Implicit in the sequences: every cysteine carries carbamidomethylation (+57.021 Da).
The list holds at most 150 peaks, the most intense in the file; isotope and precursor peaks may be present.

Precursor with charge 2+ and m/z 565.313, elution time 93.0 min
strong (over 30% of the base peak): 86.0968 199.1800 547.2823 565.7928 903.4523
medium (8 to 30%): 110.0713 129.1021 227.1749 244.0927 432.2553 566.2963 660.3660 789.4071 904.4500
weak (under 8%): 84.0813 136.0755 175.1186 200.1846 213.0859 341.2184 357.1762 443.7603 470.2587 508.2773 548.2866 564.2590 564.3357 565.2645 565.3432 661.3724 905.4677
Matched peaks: {"175.1186": "y1 +R", "432.2553": "y4 +GIS", "547.2823": "y5 +D", "660.3660": "y6 +I", "789.4071": "y7 +E", "903.4523": "y8 +N", "227.1749": "b2 +II", "341.2184": "b3 +N", "470.2587": "b4 +E", "199.1800": "a2", "244.0927": "NE internal", "357.1762": "INE internal", "86.0968": "Imm-L/I", "200.1846": "a2 iso1", "548.2866": "y5 iso1", "661.3724": "y6 iso1", "904.4500": "y8 iso1"}
Candidate: IINEIDGISR - 0.99
Share of listed intensity explained: 78% | Taxon: Pseudomonas putida | Observed mass: 1128.611 Da

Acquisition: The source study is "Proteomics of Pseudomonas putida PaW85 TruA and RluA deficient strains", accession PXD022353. The specimen is from Pseudomonas putida KT2440. The sample: strain: PaW85 (KT2440 isogenic); material: whole cells; genotype: truA deletion; medium: M9 glucose + casamino acids; time: mid-log phase. Proteins were digested with trypsin. MS used: LTQ Orbitrap XL.